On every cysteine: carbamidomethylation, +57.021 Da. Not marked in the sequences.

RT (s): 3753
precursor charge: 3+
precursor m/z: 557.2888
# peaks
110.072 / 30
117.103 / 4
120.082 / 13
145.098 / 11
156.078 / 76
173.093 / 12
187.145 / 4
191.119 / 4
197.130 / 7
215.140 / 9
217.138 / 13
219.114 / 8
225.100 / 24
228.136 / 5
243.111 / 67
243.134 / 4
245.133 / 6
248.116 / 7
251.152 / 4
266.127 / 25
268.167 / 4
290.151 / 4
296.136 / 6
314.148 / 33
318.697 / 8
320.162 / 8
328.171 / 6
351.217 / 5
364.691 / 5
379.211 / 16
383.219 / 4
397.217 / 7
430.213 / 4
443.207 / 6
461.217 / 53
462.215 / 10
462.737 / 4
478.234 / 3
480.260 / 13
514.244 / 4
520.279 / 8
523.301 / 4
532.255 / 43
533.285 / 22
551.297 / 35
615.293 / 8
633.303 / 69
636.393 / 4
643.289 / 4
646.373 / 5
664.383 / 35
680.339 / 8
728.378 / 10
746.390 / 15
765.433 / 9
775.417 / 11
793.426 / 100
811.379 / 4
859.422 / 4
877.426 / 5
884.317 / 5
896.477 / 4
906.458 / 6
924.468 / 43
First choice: GAHLTALEMLTAFASH, 99%
Modifications: none | Formula: C74H116N20O22S | Mass error: +9.1 ppm | Share of listed intensity explained: 92% | Bond coverage: 13 of 15 | From protein: Large ribosomal subunit protein mL53 (MRPL53, Q96EL3) | Neutral mass: 1668.845 Da | Order not shown by the fragments: G1-H3
Interpreted peaks: 156.078: y1; 243.111: y2; 314.148: y3; 461.217: y4; 532.255: y5; 633.303: y6; 746.390: y7; 877.426: y8; 266.127: b3; 379.211: b4; 480.260: b5; 551.297: b6; 664.383: b7; 793.426: b8; 397.217: b8^2+; 924.468: b9; 462.737: b9^2+; 225.100: y2-18; 296.136: y3-18; 443.207: y4-18; 514.244: y5-18; 615.293: y6-18; 728.378: y7-18; 364.691: y7-18^2+; 859.422: y8-18; 430.213: y8-18^2+; 248.116: b3-18; 533.285: b6-18; 646.373: b7-18; 775.417: b8-18; 906.458: b9-18; 351.217: a4; 523.301: a6; 765.433: a8; 896.477: a9; 145.098: internal TA-28; 173.093: internal TA; 187.145: internal LT-28; 191.119: internal AF-28; 197.130: internal LT-18; 215.140: internal LT; 217.138: internal ML-28; 219.114: internal AF; 243.134: internal LE; 245.133: internal ML; 251.152: internal HL; 290.151: internal AFA; 320.162: internal TAF; 110.072: H immonium; 120.082: F immonium

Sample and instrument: The sample was sourced from Homo sapiens. Fragmentation = HCD.